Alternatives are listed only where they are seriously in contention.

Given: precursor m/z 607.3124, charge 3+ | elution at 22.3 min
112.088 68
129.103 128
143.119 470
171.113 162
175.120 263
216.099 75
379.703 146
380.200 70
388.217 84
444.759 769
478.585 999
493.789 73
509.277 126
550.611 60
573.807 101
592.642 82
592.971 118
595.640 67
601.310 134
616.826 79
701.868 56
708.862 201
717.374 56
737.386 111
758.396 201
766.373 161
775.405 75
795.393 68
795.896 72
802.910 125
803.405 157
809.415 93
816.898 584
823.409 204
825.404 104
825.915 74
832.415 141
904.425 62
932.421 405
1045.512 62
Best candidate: AVTDMREEIPARFER
Confidence: 0.99
Modified residues: none
Monoisotopic mass: 1818.9047 Da
Precursor mass error: +5.9 ppm
Explained intensity: 62%
Measured neutral mass: 1818.915 Da
Stretches of unproven order: A1-V2, T3-D4, M5-R6, P10-E14
Matched peaks: y1 = 175.120, y6^2+ = 388.217, y7^2+ = 444.759, y8^2+ = 509.277, y9^2+ = 573.807, y11^2+ = 717.374, y13^2+ = 825.404, y13^3+ = 550.611, b2 = 171.113, b8 = 932.421, b9 = 1045.512, b14^2+ = 823.409, y6-17 = 758.396, y6-17^2+ = 379.703, y11-17^2+ = 708.862, y12-17^2+ = 766.373, y13-17^2+ = 816.898, a2 = 143.119, a8 = 904.425, precursor-18^3+ = 601.310, imm. R-17 = 112.088

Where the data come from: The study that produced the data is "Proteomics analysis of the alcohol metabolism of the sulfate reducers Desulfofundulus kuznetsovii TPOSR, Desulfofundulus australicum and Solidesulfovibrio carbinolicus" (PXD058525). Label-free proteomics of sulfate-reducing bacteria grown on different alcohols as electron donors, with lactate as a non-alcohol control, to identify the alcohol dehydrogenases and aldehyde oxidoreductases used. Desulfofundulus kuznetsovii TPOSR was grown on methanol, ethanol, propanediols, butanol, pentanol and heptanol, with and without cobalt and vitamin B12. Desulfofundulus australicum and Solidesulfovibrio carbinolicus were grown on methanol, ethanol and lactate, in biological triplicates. Conditions of this sample: material: cells; genotype: wild type; treatment: electron donor: ethanol; dose: 20 mM; medium: sulfate basal medium with cobalt and vitamin B12; time: mid-exponential phase. Digest: trypsin. Fragmentation was carried out by HCD, with Orbitrap Exploris 480 as the instrument.